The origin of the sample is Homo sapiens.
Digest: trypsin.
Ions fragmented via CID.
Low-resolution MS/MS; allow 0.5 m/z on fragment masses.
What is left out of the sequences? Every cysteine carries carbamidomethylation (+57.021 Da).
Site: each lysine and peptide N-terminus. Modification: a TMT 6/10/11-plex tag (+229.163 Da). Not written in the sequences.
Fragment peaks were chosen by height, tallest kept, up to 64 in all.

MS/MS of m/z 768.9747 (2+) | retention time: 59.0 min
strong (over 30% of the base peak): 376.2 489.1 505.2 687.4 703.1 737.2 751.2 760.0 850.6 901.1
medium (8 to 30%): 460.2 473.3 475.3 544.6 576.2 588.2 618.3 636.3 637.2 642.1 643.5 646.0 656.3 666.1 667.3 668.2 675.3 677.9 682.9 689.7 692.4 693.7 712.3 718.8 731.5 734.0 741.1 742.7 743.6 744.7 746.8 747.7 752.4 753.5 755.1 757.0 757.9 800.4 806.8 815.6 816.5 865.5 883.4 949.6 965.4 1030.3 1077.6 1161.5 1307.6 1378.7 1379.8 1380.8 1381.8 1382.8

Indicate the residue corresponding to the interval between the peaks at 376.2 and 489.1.
The gap amounts to 112.9; the matching residue is leucine or isoleucine (L/I) at residue mass 113.1.

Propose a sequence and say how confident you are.
TEQVITFLK
Confidence: 99%
Alternatives: none found

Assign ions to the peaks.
[(376.2, "y1"), (489.1, "y2"), (636.3, "y3"), (737.2, "y4"), (850.6, "y5"), (949.6, "y6"), (475.3, "y6++"), (1077.6, "y7"), (460.2, "b2"), (588.2, "b3"), (687.4, "b4"), (800.4, "b5"), (901.1, "b6"), (1161.5, "b8"), (618.3, "y3-H2O"), (883.4, "b6-H2O"), (760.0, "prec-H2O++"), (637.2, "y3 M+1")]

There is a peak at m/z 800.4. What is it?
The annotation at m/z 800.4 is b5, which stands for the first 5 residues (TEQVI), charge 1+.

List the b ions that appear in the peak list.
b2, b3, b4, b5, b6 and b8.

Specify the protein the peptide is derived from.
Serine/threonine-protein phosphatase 6 regulatory subunit 2 (PPP6R2, O75170), residues 136 to 144.